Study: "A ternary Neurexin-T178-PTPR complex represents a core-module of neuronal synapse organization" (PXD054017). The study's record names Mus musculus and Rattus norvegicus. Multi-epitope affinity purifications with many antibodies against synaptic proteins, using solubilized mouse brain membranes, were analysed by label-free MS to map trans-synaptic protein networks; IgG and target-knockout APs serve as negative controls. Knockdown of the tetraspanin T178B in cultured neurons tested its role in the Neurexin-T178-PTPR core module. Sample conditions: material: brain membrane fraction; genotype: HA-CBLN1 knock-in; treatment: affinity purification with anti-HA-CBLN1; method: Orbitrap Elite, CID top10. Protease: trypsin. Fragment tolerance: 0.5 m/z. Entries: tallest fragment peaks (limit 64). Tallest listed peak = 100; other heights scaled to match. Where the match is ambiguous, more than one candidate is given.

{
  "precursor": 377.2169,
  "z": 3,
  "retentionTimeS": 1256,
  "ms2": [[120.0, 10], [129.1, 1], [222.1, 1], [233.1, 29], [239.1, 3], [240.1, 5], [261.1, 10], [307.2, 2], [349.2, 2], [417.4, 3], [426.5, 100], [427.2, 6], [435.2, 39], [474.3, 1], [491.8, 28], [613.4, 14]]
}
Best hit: FLQKPGQSPK
Estimated confidence: 75%
Alternatives: another sequence or form (25%)
Ions assigned:
* 120.0 = immonium F
* 233.1 = a2
* 261.1 = b2
* 426.5 = y8-H2O 2+
* 435.2 = y8 2+
* 491.8 = y9 2+
* 613.4 = y6